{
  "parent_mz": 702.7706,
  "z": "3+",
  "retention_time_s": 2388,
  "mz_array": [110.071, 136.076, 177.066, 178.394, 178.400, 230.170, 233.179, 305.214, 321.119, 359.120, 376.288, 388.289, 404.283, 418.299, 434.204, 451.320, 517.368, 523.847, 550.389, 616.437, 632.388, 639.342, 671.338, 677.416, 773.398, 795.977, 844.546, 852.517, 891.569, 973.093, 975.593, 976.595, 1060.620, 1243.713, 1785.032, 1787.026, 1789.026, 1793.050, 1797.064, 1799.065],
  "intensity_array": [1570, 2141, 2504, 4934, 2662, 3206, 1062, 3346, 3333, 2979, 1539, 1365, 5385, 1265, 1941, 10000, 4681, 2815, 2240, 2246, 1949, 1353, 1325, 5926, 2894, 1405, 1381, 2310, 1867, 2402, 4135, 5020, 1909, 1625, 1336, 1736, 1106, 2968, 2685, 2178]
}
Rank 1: (+304.21)-VLVLDTDYK(+304.21)K(+304.21) (0.99)
Chemical formula: C79[13C]21H167N15[15N]6O26
Monoisotopic mass: 2105.2918 Da
Error: -0.9 ppm
Explained intensity: 33%
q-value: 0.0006
Species: Bos taurus
Observed mass: 2105.290 Da
Annotated peaks:
* 136.08 = immonium Y
* 305.21 = intact tag
* 376.29 = a1
* 404.28 = b1
* 451.32 = y1
* 517.37 = b2
* 523.85 = y3(2+)
* 616.44 = b3
* 844.55 = b5
* 1060.62 = b7

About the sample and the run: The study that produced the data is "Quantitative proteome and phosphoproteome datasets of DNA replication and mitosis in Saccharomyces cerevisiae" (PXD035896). Species: Saccharomyces cerevisiae. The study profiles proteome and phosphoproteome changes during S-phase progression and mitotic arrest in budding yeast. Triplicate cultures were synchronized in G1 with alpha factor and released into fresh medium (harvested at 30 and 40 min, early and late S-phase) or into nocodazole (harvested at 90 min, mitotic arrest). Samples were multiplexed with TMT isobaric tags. Sample conditions: strain: W303; material: cells; genotype: wild type; medium: YEPD (yeast extract, peptone, glucose); method: TMT isobaric labelling. Proteolytic enzyme: trypsin. Fragmentation mode: HCD.